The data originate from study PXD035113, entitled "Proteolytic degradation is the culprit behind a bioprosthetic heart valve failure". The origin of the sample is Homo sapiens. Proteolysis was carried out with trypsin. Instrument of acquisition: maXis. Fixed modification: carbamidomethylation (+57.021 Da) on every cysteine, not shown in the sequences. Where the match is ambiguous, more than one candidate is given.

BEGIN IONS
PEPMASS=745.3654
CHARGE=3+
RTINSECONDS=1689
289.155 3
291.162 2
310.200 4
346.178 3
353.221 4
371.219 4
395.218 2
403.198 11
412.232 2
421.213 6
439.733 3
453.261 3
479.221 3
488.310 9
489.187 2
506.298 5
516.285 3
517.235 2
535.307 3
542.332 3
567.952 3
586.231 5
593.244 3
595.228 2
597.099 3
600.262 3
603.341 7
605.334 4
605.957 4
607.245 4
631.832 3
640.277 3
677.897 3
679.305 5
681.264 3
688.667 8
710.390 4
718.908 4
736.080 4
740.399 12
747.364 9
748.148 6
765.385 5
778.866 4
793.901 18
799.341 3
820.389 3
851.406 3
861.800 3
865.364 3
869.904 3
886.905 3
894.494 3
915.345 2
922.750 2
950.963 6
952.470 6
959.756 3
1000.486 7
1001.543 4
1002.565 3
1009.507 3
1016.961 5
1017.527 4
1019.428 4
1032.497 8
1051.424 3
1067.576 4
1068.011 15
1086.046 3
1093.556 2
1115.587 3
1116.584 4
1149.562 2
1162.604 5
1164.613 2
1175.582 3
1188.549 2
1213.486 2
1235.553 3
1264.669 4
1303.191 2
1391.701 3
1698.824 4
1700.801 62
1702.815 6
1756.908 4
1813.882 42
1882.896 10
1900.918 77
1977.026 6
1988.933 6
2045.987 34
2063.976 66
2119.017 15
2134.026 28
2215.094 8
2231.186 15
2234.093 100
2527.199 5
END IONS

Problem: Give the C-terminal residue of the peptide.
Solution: Lysine, K.

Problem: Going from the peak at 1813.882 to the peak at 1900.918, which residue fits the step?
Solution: The observed gap, 87.036, agrees with the residue mass of serine (S), 87.032.

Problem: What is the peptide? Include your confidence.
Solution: VAYSLN[+0.9840]GHEFDFIHDVNKK (very likely)

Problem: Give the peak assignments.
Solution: 403.198 b4-H2O; 421.213 b4; 488.310 y4; 516.285 b5-H2O; 603.341 y5; 631.832 y10 2+; 688.667 y17 3+; 740.399 y6; 865.364 b15-NH3 2+; 950.963 y16 2+; 1032.497 y17 2+; 1068.011 y18 2+; 1115.587 y9; 1116.584 y9 isotope; 1391.701 y11; 1700.801 y14; 1813.882 y15; 1882.896 y16-H2O; 1900.918 y16; 2045.987 y17-H2O; 2063.976 y17; 2234.093 precursor